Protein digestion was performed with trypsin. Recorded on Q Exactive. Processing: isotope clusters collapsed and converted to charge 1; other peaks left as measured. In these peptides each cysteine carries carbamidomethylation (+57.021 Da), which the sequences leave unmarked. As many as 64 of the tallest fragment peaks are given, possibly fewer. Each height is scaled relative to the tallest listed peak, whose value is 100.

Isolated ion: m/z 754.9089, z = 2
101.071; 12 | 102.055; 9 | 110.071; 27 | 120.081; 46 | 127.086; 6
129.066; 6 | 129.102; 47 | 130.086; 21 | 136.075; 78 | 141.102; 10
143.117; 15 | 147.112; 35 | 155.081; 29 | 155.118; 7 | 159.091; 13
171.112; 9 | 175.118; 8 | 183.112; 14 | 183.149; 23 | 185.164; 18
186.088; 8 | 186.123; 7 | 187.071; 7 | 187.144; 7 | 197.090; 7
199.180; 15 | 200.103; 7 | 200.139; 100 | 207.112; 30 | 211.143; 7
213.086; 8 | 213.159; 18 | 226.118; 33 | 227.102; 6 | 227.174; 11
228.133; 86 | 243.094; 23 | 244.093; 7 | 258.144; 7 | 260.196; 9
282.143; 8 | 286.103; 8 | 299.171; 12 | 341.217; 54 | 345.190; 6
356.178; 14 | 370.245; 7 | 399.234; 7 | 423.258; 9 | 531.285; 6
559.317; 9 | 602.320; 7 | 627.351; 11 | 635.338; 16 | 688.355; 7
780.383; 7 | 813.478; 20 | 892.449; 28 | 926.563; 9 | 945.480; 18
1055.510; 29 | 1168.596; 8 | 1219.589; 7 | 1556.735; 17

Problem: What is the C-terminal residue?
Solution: That is lysine (K).

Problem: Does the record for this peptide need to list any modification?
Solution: No, none.

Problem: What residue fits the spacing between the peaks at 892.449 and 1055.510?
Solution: A difference of 163.061 is observed; it matches tyrosine (Y), residue mass 163.063.

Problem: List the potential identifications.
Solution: NIIIYGFEGQQVK (firm)

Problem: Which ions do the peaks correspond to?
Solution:
mz,ion
101.071,Imm-Q
102.055,Imm-E
120.081,Imm-F
129.102,y1-H2O
130.086,y1-NH3
136.075,Imm-Y
147.112,y1
186.088,int. GQ
187.071,int. EG
199.180,int. II-CO
200.139,a2
227.174,int. II
228.133,b2
341.217,b3
559.317,y5
688.355,y6
892.449,y8
1055.510,y9
1168.596,y10

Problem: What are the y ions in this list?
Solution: y1, y5, y6, y8, y9 and y10.

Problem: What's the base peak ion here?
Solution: For m/z 200.139, the assignment is a2: the first 2 residues (NI), charge 1+, minus CO.